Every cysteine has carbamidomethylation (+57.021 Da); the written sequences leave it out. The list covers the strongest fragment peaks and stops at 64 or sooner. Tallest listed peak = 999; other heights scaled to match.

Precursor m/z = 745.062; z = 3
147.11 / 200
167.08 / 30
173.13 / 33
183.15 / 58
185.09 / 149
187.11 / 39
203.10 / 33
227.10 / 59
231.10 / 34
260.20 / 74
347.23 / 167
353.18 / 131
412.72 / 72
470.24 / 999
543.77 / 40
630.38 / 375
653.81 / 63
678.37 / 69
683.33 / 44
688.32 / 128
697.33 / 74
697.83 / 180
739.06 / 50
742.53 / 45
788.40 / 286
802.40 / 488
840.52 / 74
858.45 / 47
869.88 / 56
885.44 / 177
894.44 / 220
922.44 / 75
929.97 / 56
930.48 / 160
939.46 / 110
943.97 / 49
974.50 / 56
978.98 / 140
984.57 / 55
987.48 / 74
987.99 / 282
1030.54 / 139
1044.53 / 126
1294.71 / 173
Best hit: (-17.03)-QRRASLEDFYGSPIPSVSLK
Confidence: high
Other possibilities: n/a
Mods: cyclisation to pyroglutamate on the N-terminus; Formula: C100H157N27O31; Calculated mass: 2232.1539 Da; Share of listed intensity explained: 70%; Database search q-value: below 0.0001; Protein match: Adhesion G protein-coupled receptor E5 (Adgre5, Q9Z0M6); Protein positions: 421-440
Ion assignments: y1 = 147.11, internal SP-H2O = 167.08, internal SP = 185.09, internal SV = 187.11, y2 = 260.20, y3 = 347.23, b7++ = 412.72, b8++ = 470.24, b9++ = 543.77, y6 = 630.38, b11++ = 653.81, b6-NH3 = 678.37, b12-H2O++ = 688.32, b12++ = 697.33, prec-H2O+++ = 739.06, b14++ = 802.40, y8 = 840.52, b16-H2O++ = 885.44, b16++ = 894.44, b8-NH3 = 922.44, b8 = 939.46, b17++ = 943.97, b18-NH3++ = 978.98, y10 = 984.57, b18++ = 987.48, y12 = 1294.71

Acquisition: No protease was used to prepare these peptides. Measurements were performed with Q Exactive as the instrument.